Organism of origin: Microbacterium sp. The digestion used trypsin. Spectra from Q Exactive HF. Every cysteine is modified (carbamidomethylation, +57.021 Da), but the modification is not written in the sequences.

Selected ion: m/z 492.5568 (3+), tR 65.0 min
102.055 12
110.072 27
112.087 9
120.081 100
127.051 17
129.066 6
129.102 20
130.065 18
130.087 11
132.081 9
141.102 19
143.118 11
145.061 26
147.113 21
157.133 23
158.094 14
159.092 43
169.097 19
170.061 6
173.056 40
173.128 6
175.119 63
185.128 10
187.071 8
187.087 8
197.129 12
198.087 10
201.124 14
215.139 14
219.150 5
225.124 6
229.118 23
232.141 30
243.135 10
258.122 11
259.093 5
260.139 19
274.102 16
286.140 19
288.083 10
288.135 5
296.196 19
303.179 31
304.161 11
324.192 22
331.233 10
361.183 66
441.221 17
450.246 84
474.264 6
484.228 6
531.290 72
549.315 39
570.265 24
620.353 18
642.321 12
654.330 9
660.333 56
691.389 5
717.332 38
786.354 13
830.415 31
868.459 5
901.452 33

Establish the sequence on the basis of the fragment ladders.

Precursor: m/z 492.5568; charge: 3+; neutral mass: 1474.649 Da.

y ladder (C-terminus first), start = water + proton (19.018):
y1 175.119: +156.101 = R
y2 304.161: +129.042 = E
y3 441.221: +137.060 = H
y4 570.265: +129.044 = E
y5 717.332: +147.067 = F
y6 830.415: +113.083 = L/I
y7 901.452: +71.037 = A
Last y ion to MH+: 574.20 = a gap (residues unknown)

Series: b; read from: N-terminus; start: a proton (1.007):
b2 173.056: +172.049 = a gap that fits D + G (order open)
b3 288.083: +115.027 = D

Joining the ladders at b 288.083 and y 901.452: 287.13 = a gap that fits M + R, or T + W (order open)

The steps fix [172.049 Da]D[287.13 Da]ALFEHER, where a mass stands for residues that they leave open. Leu and Ile weigh the same, so both are written L.

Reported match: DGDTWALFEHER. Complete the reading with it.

172.049: DG, 172.048 by calculation
287.13: TW, 287.127 by calculation
Whole peptide: calculated 1474.648 Da, measured 1474.649.

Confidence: 99%
Assignments: {"175.119": "y1", "304.161": "y2", "441.221": "y3", "570.265": "y4", "717.332": "y5", "830.415": "y6", "901.452": "y7", "173.056": "b2", "288.083": "b3", "158.094": "y1-NH3", "145.061": "a2", "274.102": "int GDT", "102.055": "imm E", "110.072": "imm H", "112.087": "imm R-NH3", "120.081": "imm F", "159.092": "imm W"}
Probably co-isolated: IEEELGDAAVFAGR, 3+, precursor 492.92. Ions: y2 232.141, b2 243.135, y3 303.179, y4 450.246, y5 549.315, y6 620.353, y7 691.389, b7 786.354